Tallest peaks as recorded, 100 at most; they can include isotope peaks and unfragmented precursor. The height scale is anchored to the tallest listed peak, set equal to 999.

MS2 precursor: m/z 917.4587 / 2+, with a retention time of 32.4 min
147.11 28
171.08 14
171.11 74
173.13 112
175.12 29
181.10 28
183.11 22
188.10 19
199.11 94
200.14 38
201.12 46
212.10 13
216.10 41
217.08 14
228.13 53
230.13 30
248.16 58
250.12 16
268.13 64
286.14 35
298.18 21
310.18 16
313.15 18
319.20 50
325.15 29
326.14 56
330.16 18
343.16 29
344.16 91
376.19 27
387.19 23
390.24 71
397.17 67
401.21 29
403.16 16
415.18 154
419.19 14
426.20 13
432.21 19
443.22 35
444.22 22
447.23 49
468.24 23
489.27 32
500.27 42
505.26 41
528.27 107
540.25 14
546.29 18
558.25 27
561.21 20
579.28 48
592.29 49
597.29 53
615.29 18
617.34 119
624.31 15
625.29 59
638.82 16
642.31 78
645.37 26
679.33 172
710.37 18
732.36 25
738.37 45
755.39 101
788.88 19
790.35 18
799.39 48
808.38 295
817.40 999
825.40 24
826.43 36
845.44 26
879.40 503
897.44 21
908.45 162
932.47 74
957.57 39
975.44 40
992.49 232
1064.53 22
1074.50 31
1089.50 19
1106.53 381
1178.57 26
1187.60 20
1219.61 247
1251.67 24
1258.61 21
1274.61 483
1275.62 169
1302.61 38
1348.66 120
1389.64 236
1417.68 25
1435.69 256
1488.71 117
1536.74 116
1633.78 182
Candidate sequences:
1. SLPTSELNLAESSDAATK [firm]
Calculated monoisotopic mass: 1832.9004 Da; Cleavages seen: 16 of 17; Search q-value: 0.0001; Neutral mass: 1832.903 Da
What each peak is:
817.40 y16++
879.40 y9+
1106.53 y11+
808.38 y8+
1435.69 y14+
1219.61 y12+
992.49 y10+
1633.78 y16+
679.33 y7+
908.45 precursor-H2O++
415.18 int(PTSE)
1348.66 y13+
1536.74 y15+
173.13 a2+
528.27 int(PTSEL)
199.11 int(PT)
642.31 int(PTSELN)
171.11 int(PT-CO)
390.24 y4+
268.13 int(PTS-H2O)
248.16 y2+
228.13 int(LN)
597.29 b6-H2O+
319.20 y3+
592.29 y6+
201.12 b2+
505.26 y5+
200.14 int(LN-CO)
286.14 int(PTS)
181.10 int(PT-H2O)
147.11 y1+
1417.68 y14-H2O+
825.40 b8-NH3+
468.24 b5-H2O+
183.11 b2-H2O+
298.18 b3+
1089.50 y11-NH3+
710.37 b7-H2O+
330.16 int(SEL)
790.35 y8-H2O+
615.29 b6+
217.08 int(SE)

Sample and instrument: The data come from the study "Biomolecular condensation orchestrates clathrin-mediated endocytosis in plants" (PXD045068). Sample from Arabidopsis thaliana. Enzymatic digestion was performed using trypsin. What were the spectra measured on? Q Exactive.